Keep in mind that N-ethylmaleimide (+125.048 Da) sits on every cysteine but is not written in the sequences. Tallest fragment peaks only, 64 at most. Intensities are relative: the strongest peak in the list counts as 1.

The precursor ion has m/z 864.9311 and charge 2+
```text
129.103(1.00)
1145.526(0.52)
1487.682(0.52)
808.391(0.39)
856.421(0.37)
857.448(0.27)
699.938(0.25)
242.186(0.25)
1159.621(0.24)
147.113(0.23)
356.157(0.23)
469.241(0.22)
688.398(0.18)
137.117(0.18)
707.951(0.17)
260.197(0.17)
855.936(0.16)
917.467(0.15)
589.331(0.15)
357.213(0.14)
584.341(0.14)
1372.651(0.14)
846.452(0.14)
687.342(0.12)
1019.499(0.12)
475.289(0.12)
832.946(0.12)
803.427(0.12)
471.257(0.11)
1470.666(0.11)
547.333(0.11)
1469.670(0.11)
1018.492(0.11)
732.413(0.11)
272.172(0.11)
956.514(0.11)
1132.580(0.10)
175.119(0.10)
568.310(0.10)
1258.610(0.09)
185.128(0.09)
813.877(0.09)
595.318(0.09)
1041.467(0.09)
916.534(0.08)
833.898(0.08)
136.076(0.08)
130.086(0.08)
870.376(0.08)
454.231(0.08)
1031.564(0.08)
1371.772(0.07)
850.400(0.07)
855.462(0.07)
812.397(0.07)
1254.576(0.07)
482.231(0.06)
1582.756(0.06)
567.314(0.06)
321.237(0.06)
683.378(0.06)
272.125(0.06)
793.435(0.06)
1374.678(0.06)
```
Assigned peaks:
ion	m/z
y1-H2O	129.103
y1-NH3	130.086
y1	147.113
b2	242.186
y2	260.197
b3	357.213
b4-NH3	454.231
b4	471.257
y4	475.289
b5-NH3	567.314
b5	584.341
y5	589.331
y6	688.398
y7	803.427
y13^2+	808.391
b6	812.397
parent-H2O^2+	855.936
parent-NH3^2+	856.421
y8	917.467
b8	1041.467
y9	1145.526
b10	1254.576
y10	1258.610
y11	1372.651
b12	1469.670
y12-NH3	1470.666
y12	1487.682
b13	1582.756
Best match: IKDNLCNDVNSQIK - good
Modified residues: only the fixed ones; Calculated mass: 1727.8512 Da; Bond coverage: 12 of 13; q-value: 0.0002; Protein: Syndapin, isoform C (Synd, A0A0B4KH28); Protein positions: 99-112; Organism: Drosophila melanogaster; Order taken from the database: S11-Q12

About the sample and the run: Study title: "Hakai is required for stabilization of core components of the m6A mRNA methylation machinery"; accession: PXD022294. The sample derives from Drosophila melanogaster. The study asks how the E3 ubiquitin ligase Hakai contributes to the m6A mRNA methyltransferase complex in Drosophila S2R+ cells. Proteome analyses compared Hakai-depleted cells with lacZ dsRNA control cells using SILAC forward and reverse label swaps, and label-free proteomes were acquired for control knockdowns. Sample conditions: strain: S2R+; material: cells; silac mix: Hakai knockdown (heavy) vs lacZ control knockdown (light), forward. Proteolytic enzyme: trypsin. How were the spectra acquired? On Q Exactive Plus, using HCD.